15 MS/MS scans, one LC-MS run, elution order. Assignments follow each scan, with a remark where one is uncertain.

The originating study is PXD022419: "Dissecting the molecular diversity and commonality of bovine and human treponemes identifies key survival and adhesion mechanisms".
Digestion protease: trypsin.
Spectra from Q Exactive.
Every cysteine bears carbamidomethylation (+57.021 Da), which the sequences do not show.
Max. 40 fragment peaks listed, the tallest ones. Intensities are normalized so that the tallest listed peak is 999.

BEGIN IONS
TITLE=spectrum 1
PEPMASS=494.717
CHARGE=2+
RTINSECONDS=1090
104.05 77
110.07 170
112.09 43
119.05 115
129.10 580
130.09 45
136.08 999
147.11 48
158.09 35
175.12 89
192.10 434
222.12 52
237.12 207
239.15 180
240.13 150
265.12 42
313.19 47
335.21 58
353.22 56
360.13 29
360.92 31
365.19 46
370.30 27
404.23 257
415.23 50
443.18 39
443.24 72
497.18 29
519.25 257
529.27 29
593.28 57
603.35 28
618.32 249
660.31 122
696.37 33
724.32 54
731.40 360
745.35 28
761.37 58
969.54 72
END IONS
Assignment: YTMNNM[+15.9949]AK
Reliability: 0.99
Share of listed intensity explained: 45%
Residues the ladder does not order: Y1-T2, M6-A7
Explained peaks: [(147.11, "y1"), (365.19, "y3"), (593.28, "y5"), (724.32, "y6"), (265.12, "b2"), (129.10, "y1-H2O"), (130.09, "y1-NH3"), (415.23, "y4-CH4SO"), (529.27, "y5-CH4SO"), (660.31, "y6-CH4SO"), (237.12, "a2"), (360.13, "internal MNN"), (104.05, "immonium M"), (136.08, "immonium Y")]

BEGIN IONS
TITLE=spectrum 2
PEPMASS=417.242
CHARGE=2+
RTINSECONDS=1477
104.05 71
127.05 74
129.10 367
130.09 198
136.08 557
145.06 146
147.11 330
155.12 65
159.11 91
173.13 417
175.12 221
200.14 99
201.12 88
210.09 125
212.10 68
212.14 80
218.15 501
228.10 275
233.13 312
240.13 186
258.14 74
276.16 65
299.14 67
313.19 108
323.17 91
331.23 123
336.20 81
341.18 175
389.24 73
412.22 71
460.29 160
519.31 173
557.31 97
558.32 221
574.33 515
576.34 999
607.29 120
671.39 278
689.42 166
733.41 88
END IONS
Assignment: GSLGTSIAK
Reliability: 0.99
Share of listed intensity explained: 47%
Residues the ladder does not order: G1-S2, T5-S6
Explained peaks: [(147.11, "y1"), (218.15, "y2"), (331.23, "y3"), (519.31, "y5"), (576.34, "y6"), (689.42, "y7"), (145.06, "b2"), (258.14, "b3"), (129.10, "y1-H2O"), (130.09, "y1-NH3"), (200.14, "y2-H2O"), (201.12, "y2-NH3"), (558.32, "y6-H2O"), (127.05, "b2-H2O"), (240.13, "b3-H2O")]

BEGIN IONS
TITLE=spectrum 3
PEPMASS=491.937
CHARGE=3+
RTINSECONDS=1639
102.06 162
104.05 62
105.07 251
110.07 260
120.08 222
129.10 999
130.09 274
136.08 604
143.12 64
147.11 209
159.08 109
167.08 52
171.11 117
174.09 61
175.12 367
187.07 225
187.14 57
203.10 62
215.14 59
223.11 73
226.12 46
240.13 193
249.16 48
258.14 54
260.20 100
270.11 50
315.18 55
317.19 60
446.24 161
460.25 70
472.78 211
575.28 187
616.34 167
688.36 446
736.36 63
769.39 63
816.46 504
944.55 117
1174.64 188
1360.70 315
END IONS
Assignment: LGETEKKLEEAAR
Reliability: 0.99
Share of listed intensity explained: 39%
Residues the ladder does not order: T4-E5
Explained peaks: [(175.12, "y1"), (317.19, "y3"), (446.24, "y4"), (575.28, "y5"), (688.36, "y6"), (816.46, "y7"), (944.55, "y8"), (472.78, "y8²⁺"), (1174.64, "y10"), (1360.70, "y12"), (171.11, "b2"), (143.12, "a2"), (102.06, "immonium E")]

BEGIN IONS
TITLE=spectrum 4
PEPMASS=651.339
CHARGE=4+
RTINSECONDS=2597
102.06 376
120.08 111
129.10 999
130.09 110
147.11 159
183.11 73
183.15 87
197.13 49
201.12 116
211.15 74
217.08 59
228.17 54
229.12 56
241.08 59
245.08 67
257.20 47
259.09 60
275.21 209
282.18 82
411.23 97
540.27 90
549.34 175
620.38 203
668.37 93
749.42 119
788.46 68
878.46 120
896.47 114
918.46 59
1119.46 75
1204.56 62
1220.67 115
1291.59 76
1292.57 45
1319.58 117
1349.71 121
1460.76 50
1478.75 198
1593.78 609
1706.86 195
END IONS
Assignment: EVKPLAEEIDEEERFPSETVKK
Reliability: 0.90
Share of listed intensity explained: 87%
Residues the ladder does not order: E1-V2, K3-E7, E13-V20
Explained peaks: [(147.11, "y1"), (275.21, "y2"), (1220.67, "y10"), (1349.71, "y11"), (1478.75, "y12"), (1593.78, "y13"), (1706.86, "y14"), (918.46, "y15²⁺"), (229.12, "b2"), (896.47, "b8"), (129.10, "y1-H2O"), (130.09, "y1-NH3"), (257.20, "y2-H2O"), (549.34, "b5-H2O"), (620.38, "b6-H2O"), (749.42, "b7-H2O"), (878.46, "b8-H2O"), (102.06, "a1"), (201.12, "a2"), (183.15, "internal PL-CO"), (211.15, "internal PL"), (217.08, "internal SE"), (228.17, "internal VK"), (241.08, "internal EE-H2O"), (245.08, "internal DE"), (259.09, "internal EE"), (282.18, "internal PLA"), (411.23, "internal PLAE"), (540.27, "internal PLAEE"), (120.08, "immonium F")]

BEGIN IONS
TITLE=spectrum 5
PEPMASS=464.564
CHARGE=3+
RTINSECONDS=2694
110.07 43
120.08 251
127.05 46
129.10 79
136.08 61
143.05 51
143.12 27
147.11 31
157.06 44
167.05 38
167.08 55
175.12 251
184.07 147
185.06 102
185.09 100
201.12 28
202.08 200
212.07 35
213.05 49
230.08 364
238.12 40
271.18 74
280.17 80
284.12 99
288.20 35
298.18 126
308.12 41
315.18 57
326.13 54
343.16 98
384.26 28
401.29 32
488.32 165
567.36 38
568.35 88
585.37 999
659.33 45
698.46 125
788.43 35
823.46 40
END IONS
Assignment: IGNDSFVHEFAR
Reliability: 0.60
Next best: something unlisted - 0.40
Explained peaks: [(175.12, "y1"), (659.33, "y5"), (143.12, "a2"), (110.07, "immonium H"), (120.08, "immonium F")]
Probably co-isolated: NDLPSIIR/2 at m/z 464.27, with b2 230.08, y2 288.20, b3 343.16, y3 401.29, y4 488.32, y5 585.37, y6 698.46

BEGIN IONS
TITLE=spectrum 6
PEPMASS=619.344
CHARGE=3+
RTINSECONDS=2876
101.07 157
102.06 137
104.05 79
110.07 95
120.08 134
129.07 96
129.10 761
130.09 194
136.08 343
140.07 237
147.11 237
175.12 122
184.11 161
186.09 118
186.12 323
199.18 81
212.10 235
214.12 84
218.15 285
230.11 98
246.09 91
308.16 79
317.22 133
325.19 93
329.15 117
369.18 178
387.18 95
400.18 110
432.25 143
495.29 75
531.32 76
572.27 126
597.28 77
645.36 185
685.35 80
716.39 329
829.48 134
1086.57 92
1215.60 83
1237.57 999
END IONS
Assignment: QTLLGKEGAELANVDVAK
Reliability: 0.99
Share of listed intensity explained: 49%
Residues the ladder does not order: Q1-T2, L3-E7, G8-E10
Explained peaks: [(147.11, "y1"), (218.15, "y2"), (317.22, "y3"), (432.25, "y4"), (531.32, "y5"), (645.36, "y6"), (716.39, "y7"), (829.48, "y8"), (1086.57, "y11"), (230.11, "b2"), (129.10, "y1-H2O"), (130.09, "y1-NH3"), (212.10, "b2-H2O"), (325.19, "b3-H2O"), (495.29, "b5-H2O"), (101.07, "a1"), (329.15, "internal NVD"), (400.18, "internal ANVD"), (102.06, "immonium E")]

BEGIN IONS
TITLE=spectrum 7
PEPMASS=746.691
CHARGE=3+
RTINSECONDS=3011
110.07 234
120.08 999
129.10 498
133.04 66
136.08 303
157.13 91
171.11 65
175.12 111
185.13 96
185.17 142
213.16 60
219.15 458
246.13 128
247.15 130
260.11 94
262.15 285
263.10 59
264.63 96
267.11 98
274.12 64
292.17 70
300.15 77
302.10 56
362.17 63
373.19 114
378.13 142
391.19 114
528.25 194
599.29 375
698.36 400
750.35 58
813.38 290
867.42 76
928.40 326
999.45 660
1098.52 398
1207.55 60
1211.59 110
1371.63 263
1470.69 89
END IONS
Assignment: VFDDYKVCIVADDVAHESR
Reliability: 0.99
Share of listed intensity explained: 89%
Residues the ladder does not order: V1-F2, D4-K6, C8-I9
Explained peaks: [(175.12, "y1"), (262.15, "y2"), (391.19, "y3"), (528.25, "y4"), (264.63, "y4²⁺"), (599.29, "y5"), (300.15, "y5²⁺"), (698.36, "y6"), (813.38, "y7"), (928.40, "y8"), (999.45, "y9"), (1098.52, "y10"), (1371.63, "y12"), (1470.69, "y13"), (247.15, "b2"), (362.17, "b3"), (867.42, "b7"), (750.35, "b6-H2O"), (219.15, "a2"), (171.11, "internal VA"), (185.17, "internal IV-CO"), (213.16, "internal IV"), (246.13, "internal CI-CO"), (260.11, "internal VC"), (263.10, "internal FD"), (267.11, "internal HE"), (274.12, "internal CI"), (292.17, "internal YK"), (302.10, "internal ADD"), (373.19, "internal VCI"), (378.13, "internal FDD"), (110.07, "immonium H"), (120.08, "immonium F"), (133.04, "immonium C(cam)"), (136.08, "immonium Y")]

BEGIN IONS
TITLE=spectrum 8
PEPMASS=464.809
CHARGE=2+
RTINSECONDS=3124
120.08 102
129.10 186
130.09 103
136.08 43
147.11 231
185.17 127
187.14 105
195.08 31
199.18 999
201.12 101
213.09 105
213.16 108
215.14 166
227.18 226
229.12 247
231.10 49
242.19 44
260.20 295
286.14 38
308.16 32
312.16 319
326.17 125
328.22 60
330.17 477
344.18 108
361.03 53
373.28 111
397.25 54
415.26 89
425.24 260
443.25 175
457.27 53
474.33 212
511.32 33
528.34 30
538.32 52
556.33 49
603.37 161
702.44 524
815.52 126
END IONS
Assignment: IIVETLLK
Reliability: 0.99
Share of listed intensity explained: 89%
Residues the ladder does not order: none
Explained peaks: [(147.11, "y1"), (260.20, "y2"), (373.28, "y3"), (474.33, "y4"), (603.37, "y5"), (702.44, "y6"), (815.52, "y7"), (227.18, "b2"), (556.33, "b5"), (129.10, "y1-H2O"), (130.09, "y1-NH3"), (242.19, "y2-H2O"), (538.32, "b5-H2O"), (199.18, "a2"), (528.34, "a5"), (185.17, "internal IV-CO"), (187.14, "internal TL-CO"), (201.12, "internal VE-CO"), (213.09, "internal ET-H2O"), (213.16, "internal IV"), (215.14, "internal TL"), (229.12, "internal VE"), (231.10, "internal ET"), (312.16, "internal VET-H2O"), (326.17, "internal ETL-H2O"), (328.22, "internal TLL"), (330.17, "internal VET"), (344.18, "internal ETL"), (443.25, "internal IVET"), (457.27, "internal ETLL")]

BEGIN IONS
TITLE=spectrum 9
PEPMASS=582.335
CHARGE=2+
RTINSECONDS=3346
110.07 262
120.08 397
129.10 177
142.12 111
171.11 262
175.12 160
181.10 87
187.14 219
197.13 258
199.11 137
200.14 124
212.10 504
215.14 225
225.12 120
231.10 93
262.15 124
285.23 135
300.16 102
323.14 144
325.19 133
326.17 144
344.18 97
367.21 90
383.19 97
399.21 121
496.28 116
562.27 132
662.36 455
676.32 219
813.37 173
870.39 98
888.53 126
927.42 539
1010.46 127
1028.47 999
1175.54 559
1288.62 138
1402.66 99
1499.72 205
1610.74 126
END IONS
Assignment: QFLIPVYQR
Reliability: 0.90
Share of listed intensity explained: 13%
Residues the ladder does not order: Q1-F2, P5-Q8
Explained peaks: [(175.12, "y1"), (662.36, "y5"), (888.53, "y7"), (120.08, "immonium F")]

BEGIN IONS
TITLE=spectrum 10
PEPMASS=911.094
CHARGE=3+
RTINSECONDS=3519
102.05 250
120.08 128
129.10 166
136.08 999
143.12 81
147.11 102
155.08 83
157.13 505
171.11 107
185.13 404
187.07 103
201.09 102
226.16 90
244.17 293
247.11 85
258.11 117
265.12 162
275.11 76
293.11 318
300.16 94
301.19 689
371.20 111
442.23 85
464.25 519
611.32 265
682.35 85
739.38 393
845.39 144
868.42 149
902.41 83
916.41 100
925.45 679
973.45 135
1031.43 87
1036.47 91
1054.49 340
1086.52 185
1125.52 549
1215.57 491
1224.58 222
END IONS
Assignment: ALADACKDAGLEYEVAEGEGAFYGPK
Reliability: 0.99
Share of listed intensity explained: 94%
Residues the ladder does not order: A1-L2, A3-D4, C6-D8, A9-G10, Y13-E14
Explained peaks: [(147.11, "y1"), (244.17, "y2"), (301.19, "y3"), (464.25, "y4"), (611.32, "y5"), (682.35, "y6"), (739.38, "y7"), (868.42, "y8"), (925.45, "y9"), (1054.49, "y10"), (1125.52, "y11"), (1224.58, "y12"), (185.13, "b2"), (371.20, "b4"), (442.23, "b5"), (845.39, "b8"), (973.45, "b10"), (1086.52, "b11"), (1215.57, "b12"), (129.10, "y1-H2O"), (226.16, "y2-H2O"), (1036.47, "y10-H2O"), (157.13, "a2"), (143.12, "internal GL-CO"), (155.08, "internal GP"), (171.11, "internal GL"), (187.07, "internal AD"), (201.09, "internal AE"), (258.11, "internal ADA"), (265.12, "internal EY-CO"), (275.11, "internal EY-H2O"), (293.11, "internal EY"), (300.16, "internal LAD"), (120.08, "immonium F"), (136.08, "immonium Y")]

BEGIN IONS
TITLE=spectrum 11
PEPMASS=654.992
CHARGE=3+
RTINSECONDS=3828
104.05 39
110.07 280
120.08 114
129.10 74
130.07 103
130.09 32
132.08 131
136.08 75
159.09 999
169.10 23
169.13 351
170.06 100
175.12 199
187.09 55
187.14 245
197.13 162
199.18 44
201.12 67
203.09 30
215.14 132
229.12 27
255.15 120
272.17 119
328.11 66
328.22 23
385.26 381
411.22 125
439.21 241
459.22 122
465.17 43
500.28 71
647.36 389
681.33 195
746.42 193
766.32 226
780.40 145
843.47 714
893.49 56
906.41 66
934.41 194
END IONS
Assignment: MAVHPDDPAWPVFDIPR
Reliability: 0.99
Share of listed intensity explained: 78%
Residues the ladder does not order: M1-A2, V3-H4, P5-D7, P8-A9
Explained peaks: [(175.12, "y1"), (272.17, "y2"), (385.26, "y3"), (500.28, "y4"), (647.36, "y5"), (746.42, "y6"), (843.47, "y7"), (203.09, "b2"), (439.21, "b4"), (766.32, "b7"), (934.41, "b9"), (255.15, "y2-NH3"), (411.22, "a4"), (169.10, "internal PA"), (169.13, "internal PV-CO"), (197.13, "internal PV"), (201.12, "internal DI-CO"), (229.12, "internal DI"), (328.11, "internal PDD"), (459.22, "internal PVFD"), (465.17, "internal HPDD"), (104.05, "immonium M"), (110.07, "immonium H"), (120.08, "immonium F"), (159.09, "immonium W")]
Probably co-isolated: TIIIDGALNSAIVGQSAYR/3 at m/z 654.70, with b2 215.14, b3 328.22, y6 681.33, y7 780.40, y8 893.49

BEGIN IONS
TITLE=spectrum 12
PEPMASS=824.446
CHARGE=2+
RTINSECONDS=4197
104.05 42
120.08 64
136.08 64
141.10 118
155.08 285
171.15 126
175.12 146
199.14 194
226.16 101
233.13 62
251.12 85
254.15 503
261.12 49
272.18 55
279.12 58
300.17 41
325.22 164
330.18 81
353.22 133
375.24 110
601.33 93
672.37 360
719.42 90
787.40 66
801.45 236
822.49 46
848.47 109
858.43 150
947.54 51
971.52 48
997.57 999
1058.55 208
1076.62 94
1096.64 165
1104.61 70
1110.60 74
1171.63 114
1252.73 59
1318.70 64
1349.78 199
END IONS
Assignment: VVMFLSLADAPSIER
Reliability: 0.99
Share of listed intensity explained: 30%
Residues the ladder does not order: P11-E14
Explained peaks: [(175.12, "y1"), (601.33, "y5"), (672.37, "y6"), (787.40, "y7"), (858.43, "y8"), (971.52, "y9"), (1058.55, "y10"), (1171.63, "y11"), (1318.70, "y12"), (199.14, "b2"), (330.18, "b3"), (171.15, "a2"), (104.05, "immonium M"), (120.08, "immonium F")]
Probably co-isolated: LWPGVVPVPITDSIR/2 at m/z 824.98, with b2 300.17, y3 375.24, y7 801.45, y9 997.57, y10 1096.64, y12 1252.73, y13 1349.78

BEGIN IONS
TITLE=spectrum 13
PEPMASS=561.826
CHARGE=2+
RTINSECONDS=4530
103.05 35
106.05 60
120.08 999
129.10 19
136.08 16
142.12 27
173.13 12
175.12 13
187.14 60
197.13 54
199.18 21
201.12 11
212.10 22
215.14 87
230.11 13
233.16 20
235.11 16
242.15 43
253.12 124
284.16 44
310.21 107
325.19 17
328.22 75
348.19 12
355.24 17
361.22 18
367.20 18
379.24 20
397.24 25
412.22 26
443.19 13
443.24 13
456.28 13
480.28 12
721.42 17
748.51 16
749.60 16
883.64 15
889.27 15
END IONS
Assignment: ITLLQTSIFS
Reliability: 0.90
Share of listed intensity explained: 80%
Residues the ladder does not order: I1-T2, L4-I8
Explained peaks: [(106.05, "y1"), (253.12, "y2"), (215.14, "b2"), (328.22, "b3"), (235.11, "y2-H2O"), (348.19, "y3-H2O"), (197.13, "b2-H2O"), (310.21, "b3-H2O"), (187.14, "a2"), (173.13, "internal SI-CO"), (201.12, "internal SI"), (212.10, "internal QT-H2O"), (230.11, "internal QT"), (242.15, "internal LQ"), (355.24, "internal LLQ"), (456.28, "internal TLLQ"), (120.08, "immonium F")]

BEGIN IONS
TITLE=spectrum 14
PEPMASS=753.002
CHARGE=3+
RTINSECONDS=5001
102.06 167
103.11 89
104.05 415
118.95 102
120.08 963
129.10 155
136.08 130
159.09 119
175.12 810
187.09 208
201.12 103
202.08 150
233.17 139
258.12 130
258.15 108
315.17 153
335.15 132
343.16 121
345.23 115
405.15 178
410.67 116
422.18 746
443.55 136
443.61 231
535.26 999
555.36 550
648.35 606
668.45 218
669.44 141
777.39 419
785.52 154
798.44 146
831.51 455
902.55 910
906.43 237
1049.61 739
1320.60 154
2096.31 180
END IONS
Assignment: AWGVSNFDIDDMEELLSCR
Reliability: 0.90
Share of listed intensity explained: 53%
Residues the ladder does not order: A1-W2, G3-M12
Explained peaks: [(175.12, "y1"), (335.15, "y2"), (422.18, "y3"), (535.26, "y4"), (648.35, "y5"), (777.39, "y6"), (906.43, "y7"), (258.12, "b2"), (405.15, "y3-NH3"), (201.12, "internal LS"), (202.08, "internal SN"), (102.06, "immonium E"), (104.05, "immonium M"), (120.08, "immonium F"), (159.09, "immonium W")]

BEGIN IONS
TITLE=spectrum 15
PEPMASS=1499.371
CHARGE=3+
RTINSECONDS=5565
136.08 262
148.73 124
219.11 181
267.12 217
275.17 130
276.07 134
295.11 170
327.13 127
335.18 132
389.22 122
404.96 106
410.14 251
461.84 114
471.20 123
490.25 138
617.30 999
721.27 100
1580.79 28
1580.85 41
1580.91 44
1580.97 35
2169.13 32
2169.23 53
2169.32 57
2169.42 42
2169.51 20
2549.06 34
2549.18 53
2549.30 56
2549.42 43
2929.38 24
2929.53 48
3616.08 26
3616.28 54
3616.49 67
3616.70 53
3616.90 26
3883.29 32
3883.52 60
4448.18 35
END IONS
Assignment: YMDCLPAYDLEFFRVDEPTEPLFDPNDLYSLLPMNQK
Reliability: 0.60
Next best: something unlisted - 0.40
Explained peaks: [(275.17, "y2"), (389.22, "y3"), (617.30, "y5"), (295.11, "b2"), (410.14, "b3"), (267.12, "a2"), (276.07, "internal DC"), (327.13, "internal DPN"), (136.08, "immonium Y")]